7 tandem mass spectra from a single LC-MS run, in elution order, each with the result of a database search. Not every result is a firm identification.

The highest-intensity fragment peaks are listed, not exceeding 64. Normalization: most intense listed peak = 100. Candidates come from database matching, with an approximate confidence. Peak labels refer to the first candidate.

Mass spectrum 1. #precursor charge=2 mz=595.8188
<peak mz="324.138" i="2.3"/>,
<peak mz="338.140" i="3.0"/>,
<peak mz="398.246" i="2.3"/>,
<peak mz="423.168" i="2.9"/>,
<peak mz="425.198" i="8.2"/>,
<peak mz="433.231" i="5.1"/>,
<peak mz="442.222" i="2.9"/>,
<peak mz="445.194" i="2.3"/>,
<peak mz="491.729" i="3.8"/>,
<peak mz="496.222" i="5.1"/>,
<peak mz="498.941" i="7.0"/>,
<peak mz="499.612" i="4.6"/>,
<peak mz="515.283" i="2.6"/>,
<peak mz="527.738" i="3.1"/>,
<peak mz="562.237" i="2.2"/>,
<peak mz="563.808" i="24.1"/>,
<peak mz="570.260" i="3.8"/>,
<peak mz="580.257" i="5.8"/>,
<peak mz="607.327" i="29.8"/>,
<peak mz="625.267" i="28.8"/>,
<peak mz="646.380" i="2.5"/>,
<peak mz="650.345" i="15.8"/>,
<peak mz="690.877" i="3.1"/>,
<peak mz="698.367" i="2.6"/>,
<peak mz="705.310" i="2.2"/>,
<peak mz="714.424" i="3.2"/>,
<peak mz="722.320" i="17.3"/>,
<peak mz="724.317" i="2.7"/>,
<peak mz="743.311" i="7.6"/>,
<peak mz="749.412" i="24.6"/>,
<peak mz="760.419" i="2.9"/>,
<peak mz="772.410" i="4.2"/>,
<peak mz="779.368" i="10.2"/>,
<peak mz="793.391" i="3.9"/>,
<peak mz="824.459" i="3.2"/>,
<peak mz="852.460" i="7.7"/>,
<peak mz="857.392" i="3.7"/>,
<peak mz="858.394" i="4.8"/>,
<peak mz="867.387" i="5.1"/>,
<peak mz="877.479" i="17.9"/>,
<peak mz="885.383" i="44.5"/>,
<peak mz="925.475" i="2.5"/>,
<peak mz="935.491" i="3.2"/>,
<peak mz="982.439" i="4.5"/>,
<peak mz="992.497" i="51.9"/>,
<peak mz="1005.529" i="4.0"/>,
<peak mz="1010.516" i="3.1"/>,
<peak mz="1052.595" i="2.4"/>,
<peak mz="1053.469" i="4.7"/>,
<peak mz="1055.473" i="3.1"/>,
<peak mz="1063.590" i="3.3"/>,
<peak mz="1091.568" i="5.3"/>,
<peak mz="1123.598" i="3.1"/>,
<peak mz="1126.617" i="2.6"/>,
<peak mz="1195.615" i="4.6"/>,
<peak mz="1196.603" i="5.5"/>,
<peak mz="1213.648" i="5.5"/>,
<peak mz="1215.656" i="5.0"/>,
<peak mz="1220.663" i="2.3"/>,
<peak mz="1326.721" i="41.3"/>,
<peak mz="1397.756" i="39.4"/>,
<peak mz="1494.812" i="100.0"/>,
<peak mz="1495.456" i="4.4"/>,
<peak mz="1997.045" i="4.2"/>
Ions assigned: 650.345 -> y6; 749.412 -> y7 +V; 877.479 -> y9 +GA; 992.497 -> y10 +D; 1091.568 -> y11 +V; 442.222 -> b5
Leading candidate: VVDGAVGGEFIK
Confidence: 90%
Chemical formula: C54H87N13O17
Calculated monoisotopic mass: 1189.6343 Da
Precursor mass error: -9.4 ppm
Matched intensity: 18%
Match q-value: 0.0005
Source protein: Acetyltransferase component of pyruvate dehydrogenase complex (PDIGIT_LOCUS283, A0A9W4U2Q0)
Protein's organism: Periconia digitata
Observed mass: 1189.623 Da
Likely interfering peptide: TWHAEPYPAISPTRPELSAAGK, charge 4, m/z 595.56; its peaks: 625.267 -> b5; 722.320 -> b6; 772.410 -> y8; 885.383 -> b7; 982.439 -> b8; 1053.469 -> b9; 1126.617 -> y11; 1213.648 -> y12; 1326.721 -> y13; 1397.756 -> y14; 1494.812 -> y15

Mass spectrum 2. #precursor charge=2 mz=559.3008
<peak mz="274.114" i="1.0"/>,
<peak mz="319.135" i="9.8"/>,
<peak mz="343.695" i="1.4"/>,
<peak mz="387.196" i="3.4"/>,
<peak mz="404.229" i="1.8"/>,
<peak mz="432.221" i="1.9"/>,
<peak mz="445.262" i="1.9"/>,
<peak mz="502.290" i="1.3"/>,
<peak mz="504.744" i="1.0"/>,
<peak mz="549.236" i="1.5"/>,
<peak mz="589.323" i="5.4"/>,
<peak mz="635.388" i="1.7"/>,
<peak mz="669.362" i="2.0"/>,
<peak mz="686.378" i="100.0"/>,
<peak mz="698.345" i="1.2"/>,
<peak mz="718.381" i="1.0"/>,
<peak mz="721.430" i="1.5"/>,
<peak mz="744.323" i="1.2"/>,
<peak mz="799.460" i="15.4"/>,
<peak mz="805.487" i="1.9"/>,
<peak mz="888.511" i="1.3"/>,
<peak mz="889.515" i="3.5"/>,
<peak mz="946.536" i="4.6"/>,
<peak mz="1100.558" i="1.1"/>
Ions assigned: 502.290 -> y4; 589.323 -> y5 +S; 686.378 -> y6 +P; 343.695 -> y6^2+; 799.460 -> y7 +L; 946.536 -> y8 +F; 319.135 -> b3 +GNF; 432.221 -> b4 +L; 669.362 -> y6-NH3; 698.345 -> b7-NH3; 404.229 -> a4
Leading candidate: GNFLPSVVER
Confidence: 99%
Chemical formula: C50H80N14O15
Calculated monoisotopic mass: 1116.5928 Da
Precursor mass error: -5.1 ppm
Matched intensity: 87%
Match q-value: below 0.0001
Source protein: Aspartyl aminopeptidase (PDIGIT_LOCUS3040, A0A9W4U530)
Protein's organism: Periconia digitata
Observed mass: 1116.587 Da

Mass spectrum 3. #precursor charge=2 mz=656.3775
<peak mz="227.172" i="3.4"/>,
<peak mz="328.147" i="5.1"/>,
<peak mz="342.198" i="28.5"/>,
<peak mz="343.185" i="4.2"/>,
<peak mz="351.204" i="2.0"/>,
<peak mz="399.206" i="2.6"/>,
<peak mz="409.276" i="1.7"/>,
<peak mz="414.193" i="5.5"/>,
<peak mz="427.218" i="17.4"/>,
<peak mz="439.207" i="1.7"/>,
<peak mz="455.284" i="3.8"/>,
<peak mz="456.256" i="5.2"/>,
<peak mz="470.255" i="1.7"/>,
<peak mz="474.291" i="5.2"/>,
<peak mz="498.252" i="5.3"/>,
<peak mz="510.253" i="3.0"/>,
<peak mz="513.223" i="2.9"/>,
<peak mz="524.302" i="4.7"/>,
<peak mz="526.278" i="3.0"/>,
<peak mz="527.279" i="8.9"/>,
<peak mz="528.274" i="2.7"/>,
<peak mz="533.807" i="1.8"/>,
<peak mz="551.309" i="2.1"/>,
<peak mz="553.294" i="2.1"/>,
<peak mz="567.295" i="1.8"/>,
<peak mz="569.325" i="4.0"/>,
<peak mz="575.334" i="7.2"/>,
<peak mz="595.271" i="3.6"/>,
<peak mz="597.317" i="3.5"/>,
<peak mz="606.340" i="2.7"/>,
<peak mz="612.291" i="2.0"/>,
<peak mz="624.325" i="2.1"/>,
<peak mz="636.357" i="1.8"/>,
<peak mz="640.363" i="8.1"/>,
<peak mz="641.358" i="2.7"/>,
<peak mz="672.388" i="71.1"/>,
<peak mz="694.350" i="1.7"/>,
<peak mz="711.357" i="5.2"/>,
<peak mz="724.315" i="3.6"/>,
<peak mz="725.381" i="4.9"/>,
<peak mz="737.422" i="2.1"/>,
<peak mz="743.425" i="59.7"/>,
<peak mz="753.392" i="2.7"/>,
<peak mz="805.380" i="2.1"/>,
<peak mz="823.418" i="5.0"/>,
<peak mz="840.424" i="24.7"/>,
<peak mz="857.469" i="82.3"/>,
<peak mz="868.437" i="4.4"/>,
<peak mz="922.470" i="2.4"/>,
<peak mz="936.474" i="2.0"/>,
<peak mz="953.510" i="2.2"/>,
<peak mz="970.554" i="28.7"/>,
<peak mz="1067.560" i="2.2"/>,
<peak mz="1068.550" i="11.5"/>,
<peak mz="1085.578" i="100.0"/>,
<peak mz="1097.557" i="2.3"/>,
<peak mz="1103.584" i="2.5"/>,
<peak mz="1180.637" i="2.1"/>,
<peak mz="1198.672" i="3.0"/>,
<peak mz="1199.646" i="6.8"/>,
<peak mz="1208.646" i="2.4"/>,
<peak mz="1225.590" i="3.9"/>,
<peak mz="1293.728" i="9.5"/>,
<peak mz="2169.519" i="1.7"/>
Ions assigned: 474.291 -> y4; 575.334 -> y5 +T; 672.388 -> y6 +P; 743.425 -> y7 +A; 857.469 -> y8 +N; 970.554 -> y9 +L; 1085.578 -> y10 +D; 1198.672 -> y11 +I; 227.172 -> b2 +LI; 342.198 -> b3 +D; 455.284 -> b4 +L; 569.325 -> b5 +N; 640.363 -> b6 +A; 737.422 -> b7 +P; 953.510 -> y9-NH3; 1067.560 -> y10-H2O; 1068.550 -> y10-NH3; 1180.637 -> y11-H2O; 551.309 -> b5-H2O; 328.147 -> int PTE; 414.193 -> int DLNA; 427.218 -> int PTEV
Leading candidate: LIDLNAPTEVVK
Confidence: 99%
Chemical formula: C59H102N14O19
Calculated monoisotopic mass: 1310.7446 Da
Precursor mass error: -3.1 ppm
Matched intensity: 74%
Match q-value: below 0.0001
Source protein: Small ribosomal subunit protein uS10 domain-containing protein (PDIGIT_LOCUS12063, A0A9W4UQG5)
Protein's organism: Periconia digitata
Observed mass: 1310.740 Da

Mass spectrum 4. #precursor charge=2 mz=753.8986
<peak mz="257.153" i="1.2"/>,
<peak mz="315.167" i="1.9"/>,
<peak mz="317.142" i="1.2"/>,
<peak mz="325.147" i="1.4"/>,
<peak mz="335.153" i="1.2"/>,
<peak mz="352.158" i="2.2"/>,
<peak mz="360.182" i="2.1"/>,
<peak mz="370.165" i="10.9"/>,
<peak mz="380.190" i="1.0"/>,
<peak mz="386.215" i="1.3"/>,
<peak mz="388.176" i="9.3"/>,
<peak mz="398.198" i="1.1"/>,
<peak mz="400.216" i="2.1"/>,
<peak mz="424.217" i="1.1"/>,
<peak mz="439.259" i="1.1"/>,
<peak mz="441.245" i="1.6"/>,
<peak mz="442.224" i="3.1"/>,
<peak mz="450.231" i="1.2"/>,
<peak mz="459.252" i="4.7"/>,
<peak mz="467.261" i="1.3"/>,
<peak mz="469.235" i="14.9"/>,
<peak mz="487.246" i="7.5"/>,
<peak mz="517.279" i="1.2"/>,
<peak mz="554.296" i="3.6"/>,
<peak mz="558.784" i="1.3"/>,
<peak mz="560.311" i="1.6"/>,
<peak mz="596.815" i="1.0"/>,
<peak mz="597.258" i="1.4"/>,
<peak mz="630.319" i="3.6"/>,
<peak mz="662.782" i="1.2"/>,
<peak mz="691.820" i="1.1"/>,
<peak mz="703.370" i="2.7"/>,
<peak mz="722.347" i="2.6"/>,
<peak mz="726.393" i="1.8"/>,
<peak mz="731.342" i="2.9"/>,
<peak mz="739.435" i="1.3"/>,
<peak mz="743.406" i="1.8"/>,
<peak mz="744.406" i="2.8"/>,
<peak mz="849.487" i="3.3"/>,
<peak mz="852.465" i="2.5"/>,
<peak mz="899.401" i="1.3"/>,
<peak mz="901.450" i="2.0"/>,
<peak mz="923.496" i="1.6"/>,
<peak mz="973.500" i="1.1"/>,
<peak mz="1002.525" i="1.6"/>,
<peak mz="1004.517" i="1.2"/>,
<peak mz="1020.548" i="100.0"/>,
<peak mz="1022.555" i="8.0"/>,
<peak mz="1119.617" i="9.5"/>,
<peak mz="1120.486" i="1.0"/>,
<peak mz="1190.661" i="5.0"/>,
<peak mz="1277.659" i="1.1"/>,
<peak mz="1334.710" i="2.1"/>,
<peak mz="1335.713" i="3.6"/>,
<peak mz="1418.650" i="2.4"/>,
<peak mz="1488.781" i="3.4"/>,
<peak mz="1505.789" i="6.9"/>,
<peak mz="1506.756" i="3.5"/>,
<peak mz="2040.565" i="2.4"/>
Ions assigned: 554.296 -> y4; 852.465 -> y7 +NAL; 923.496 -> y8 +A; 1020.548 -> y9 +P; 1119.617 -> y10 +V; 560.311 -> y10^2+; 1190.661 -> y11 +A; 1277.659 -> y12 +S; 1334.710 -> y13 +G; 703.370 -> y14^2+ +A; 317.142 -> b4; 388.176 -> b5 +A; 487.246 -> b6 +V; 370.165 -> b5-H2O; 469.235 -> b6-H2O; 459.252 -> a6; 467.261 -> int PANAL; 630.319 -> int PANALY
Leading candidate: TAGSAVPANALYLMK
Confidence: 99%
Chemical formula: C67H111N17O20S
Calculated monoisotopic mass: 1505.7912 Da
Precursor mass error: -5.7 ppm
Matched intensity: 68%
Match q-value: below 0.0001
Source protein: Mannose-1-phosphate guanyltransferase (PDIGIT_LOCUS3410, A0A9W4U8L5)
Protein's organism: Periconia digitata
Observed mass: 1505.783 Da

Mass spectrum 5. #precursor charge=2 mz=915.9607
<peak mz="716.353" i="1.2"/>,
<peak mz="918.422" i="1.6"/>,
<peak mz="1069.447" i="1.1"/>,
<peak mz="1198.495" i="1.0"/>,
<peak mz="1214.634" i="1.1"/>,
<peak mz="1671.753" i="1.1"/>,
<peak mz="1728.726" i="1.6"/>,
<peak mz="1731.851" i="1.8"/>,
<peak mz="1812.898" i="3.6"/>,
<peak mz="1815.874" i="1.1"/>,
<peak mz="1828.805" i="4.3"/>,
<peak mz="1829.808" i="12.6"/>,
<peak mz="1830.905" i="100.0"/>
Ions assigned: 1214.634 -> y11; 1731.851 -> y16; 716.353 -> b7
Leading candidate: VPTGFDVGEIETPVSQR
Confidence: 60%
Observed mass: 1829.907 Da

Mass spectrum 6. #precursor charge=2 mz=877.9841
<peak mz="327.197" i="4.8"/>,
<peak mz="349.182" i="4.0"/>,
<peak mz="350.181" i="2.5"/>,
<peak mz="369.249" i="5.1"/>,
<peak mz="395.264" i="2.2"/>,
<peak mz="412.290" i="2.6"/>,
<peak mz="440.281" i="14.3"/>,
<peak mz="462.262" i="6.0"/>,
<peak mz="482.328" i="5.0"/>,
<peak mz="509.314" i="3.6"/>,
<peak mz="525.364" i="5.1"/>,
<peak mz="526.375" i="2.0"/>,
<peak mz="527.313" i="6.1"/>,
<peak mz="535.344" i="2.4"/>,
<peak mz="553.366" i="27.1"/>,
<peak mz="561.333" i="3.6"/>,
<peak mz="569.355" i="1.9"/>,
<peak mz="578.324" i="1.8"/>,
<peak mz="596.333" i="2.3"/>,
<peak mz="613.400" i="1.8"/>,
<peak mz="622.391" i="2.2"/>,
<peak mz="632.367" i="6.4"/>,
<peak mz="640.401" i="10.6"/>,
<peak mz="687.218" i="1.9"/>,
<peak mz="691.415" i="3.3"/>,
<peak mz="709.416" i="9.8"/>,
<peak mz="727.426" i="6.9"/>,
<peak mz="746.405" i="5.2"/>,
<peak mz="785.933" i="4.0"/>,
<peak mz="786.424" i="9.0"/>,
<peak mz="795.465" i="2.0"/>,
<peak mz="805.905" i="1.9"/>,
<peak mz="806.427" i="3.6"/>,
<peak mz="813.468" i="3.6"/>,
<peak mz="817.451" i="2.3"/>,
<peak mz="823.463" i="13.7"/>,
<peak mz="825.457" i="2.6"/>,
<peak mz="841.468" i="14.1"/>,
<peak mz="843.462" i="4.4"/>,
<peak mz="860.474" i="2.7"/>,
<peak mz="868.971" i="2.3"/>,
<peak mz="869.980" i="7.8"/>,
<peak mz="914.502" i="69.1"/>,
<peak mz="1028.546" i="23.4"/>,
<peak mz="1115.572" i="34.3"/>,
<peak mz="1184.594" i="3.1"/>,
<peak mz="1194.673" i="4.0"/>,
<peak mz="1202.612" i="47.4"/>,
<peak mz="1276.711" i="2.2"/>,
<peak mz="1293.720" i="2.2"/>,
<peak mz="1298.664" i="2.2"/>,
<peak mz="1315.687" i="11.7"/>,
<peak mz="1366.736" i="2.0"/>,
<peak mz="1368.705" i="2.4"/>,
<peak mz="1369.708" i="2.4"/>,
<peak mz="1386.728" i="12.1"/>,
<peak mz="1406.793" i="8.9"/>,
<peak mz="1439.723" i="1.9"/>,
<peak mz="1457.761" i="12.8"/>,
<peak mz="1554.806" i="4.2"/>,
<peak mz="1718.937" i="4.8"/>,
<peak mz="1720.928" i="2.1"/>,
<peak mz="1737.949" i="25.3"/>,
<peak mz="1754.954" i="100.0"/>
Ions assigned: 349.182 -> y3 +SSR; 462.262 -> y4 +L; 561.333 -> y5 +V; 632.367 -> y6 +A; 746.405 -> y7 +N; 817.451 -> y8 +A; 914.502 -> y9 +P; 1028.546 -> y10 +N; 1115.572 -> y11 +S; 1202.612 -> y12 +S; 1315.687 -> y13 +L; 1386.728 -> y14 +A; 1457.761 -> y15 +A; 785.933 -> y16^2+ +L; 369.249 -> b4; 440.281 -> b5 +A; 553.366 -> b6 +L; 640.401 -> b7 +S; 727.426 -> b8 +S; 841.468 -> b9 +N; 1293.720 -> b14; 1406.793 -> b15 +L; 1184.594 -> y12-H2O; 1298.664 -> y13-NH3; 1368.705 -> y14-H2O; 1369.708 -> y14-NH3; 622.391 -> b7-H2O; 709.416 -> b8-H2O; 823.463 -> b9-H2O; 412.290 -> a5; 868.971 -> p-H2O^2+
Leading candidate: LALAALSSNPANAVLSSR
Confidence: 99%
Chemical formula: C75H131N23O25
Calculated monoisotopic mass: 1753.9686 Da
Precursor mass error: -8.5 ppm
Matched intensity: 62%
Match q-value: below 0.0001
Source protein: Bleomycin hydrolase (PDIGIT_LOCUS3864, A0A9W4U6T5)
Protein's organism: Periconia digitata
Observed mass: 1753.954 Da

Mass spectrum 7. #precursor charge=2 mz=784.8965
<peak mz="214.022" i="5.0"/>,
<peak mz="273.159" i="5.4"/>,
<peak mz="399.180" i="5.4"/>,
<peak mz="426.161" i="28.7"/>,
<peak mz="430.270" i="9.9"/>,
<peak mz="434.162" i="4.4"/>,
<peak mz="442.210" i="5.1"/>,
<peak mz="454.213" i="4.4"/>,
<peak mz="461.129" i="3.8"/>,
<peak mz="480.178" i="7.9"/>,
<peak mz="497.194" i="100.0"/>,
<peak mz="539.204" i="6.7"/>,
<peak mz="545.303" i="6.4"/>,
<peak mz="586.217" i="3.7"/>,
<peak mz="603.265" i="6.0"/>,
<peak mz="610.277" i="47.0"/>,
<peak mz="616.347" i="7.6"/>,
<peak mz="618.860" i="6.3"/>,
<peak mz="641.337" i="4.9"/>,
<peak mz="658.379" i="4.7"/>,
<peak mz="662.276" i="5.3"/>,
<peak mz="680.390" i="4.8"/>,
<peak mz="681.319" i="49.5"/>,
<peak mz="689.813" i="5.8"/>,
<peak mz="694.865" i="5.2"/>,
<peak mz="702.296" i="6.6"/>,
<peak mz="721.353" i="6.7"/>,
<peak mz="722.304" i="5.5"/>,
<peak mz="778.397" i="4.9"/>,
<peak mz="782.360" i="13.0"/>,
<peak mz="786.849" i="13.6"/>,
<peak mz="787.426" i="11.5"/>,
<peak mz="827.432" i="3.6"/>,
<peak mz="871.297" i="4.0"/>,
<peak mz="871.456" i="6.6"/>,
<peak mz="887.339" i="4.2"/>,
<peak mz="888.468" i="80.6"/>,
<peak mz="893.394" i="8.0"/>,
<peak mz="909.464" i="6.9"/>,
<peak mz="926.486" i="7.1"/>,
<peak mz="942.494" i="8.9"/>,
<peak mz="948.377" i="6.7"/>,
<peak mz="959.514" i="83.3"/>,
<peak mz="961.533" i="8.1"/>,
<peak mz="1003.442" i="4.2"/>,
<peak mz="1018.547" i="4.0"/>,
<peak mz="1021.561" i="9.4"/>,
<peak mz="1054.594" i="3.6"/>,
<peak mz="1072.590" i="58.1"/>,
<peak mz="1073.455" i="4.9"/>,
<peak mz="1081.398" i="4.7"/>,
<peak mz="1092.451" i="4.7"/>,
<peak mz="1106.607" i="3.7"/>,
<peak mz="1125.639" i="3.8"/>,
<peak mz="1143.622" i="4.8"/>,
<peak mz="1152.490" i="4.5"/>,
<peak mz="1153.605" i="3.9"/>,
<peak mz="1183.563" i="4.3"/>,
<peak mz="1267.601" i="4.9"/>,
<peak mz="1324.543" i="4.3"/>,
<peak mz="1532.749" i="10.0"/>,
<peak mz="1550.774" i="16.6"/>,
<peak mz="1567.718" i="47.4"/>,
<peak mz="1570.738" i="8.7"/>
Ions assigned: 430.270 -> y4; 545.303 -> y5 +D; 658.379 -> y6 +L; 787.426 -> y7 +E; 888.468 -> y8 +T; 959.514 -> y9 +A; 1072.590 -> y10 +L; 1143.622 -> y11 +A; 426.161 -> b4; 497.194 -> b5 +A; 610.277 -> b6 +L; 681.319 -> b7 +A; 782.360 -> b8 +T; 871.456 -> y8-NH3; 942.494 -> y9-NH3; 1054.594 -> y10-H2O; 1125.639 -> y11-H2O; 480.178 -> b5-NH3; 893.394 -> b9-H2O
Leading candidate: (-17.03)-QADQALATELDGVVR
Confidence: 99%
Chemical formula: C66H109N19O25
Calculated monoisotopic mass: 1567.7842 Da
Precursor mass error: -3.7 ppm
Matched intensity: 64%
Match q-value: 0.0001
Source protein: FAD-binding FR-type domain-containing protein (PDIGIT_LOCUS2282, A0A9W4U7T9)
Protein's organism: Periconia digitata
Observed mass: 1567.778 Da

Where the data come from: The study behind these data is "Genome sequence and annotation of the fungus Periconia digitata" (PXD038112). Sample source (organism): Periconia digitata. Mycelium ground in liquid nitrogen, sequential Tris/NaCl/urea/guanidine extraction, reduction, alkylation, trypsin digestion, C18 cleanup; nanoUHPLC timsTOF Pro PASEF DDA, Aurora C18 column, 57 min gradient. The sample: strain: Y3 (CNCM I-4278); material: mycelium. Proteins were proteolysed with trypsin. Mass spectrometer used: timsTOF Pro.